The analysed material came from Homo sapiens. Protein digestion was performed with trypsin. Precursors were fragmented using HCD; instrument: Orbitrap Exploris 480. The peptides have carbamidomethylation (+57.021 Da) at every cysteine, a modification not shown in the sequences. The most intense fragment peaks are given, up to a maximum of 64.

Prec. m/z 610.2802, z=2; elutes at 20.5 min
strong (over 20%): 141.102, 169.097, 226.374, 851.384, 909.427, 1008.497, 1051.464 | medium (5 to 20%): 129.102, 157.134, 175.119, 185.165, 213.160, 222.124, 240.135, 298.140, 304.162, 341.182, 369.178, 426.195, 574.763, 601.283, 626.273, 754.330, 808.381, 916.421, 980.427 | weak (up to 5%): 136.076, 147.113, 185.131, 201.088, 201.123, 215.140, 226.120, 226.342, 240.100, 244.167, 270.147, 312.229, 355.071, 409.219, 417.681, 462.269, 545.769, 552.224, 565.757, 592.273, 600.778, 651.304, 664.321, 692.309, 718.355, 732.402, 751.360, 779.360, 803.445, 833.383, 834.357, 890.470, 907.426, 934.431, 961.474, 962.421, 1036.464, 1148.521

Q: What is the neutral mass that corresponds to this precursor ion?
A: A neutral mass of 1218.546 Da follows from (m/z − 1.00728) × 2.

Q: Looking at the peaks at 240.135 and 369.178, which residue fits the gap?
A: Measured gap 129.043 versus residue mass 129.043: a match to glutamate (E).

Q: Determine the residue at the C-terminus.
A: Arginine (R).

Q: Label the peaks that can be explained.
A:
m/z 175.119: y1
m/z 409.219: y3
m/z 626.273: y5
m/z 754.330: y6
m/z 851.384: y7
m/z 426.195: y7^2
m/z 980.427: y8
m/z 1051.464: y9
m/z 1148.521: y10
m/z 574.763: y10^2
m/z 169.097: b2
m/z 240.135: b3
m/z 369.178: b4
m/z 552.224: y4-NH3
m/z 834.357: y7-NH3
m/z 417.681: y7-NH3^2
m/z 962.421: y8-H2O
m/z 565.757: y10-H2O^2
m/z 222.124: b3-H2O
m/z 141.102: a2
m/z 341.182: a4
m/z 201.088: int(AE)
m/z 226.120: int(PQ)
m/z 298.140: int(PAE)

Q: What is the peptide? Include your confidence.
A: APAEPQGCSFR
Confidence: 99%

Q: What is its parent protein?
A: Centrosomal protein of 170 kDa protein B (CEP170B, Q9Y4F5), residues 210 to 220.

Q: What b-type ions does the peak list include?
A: b2, b3 and b4.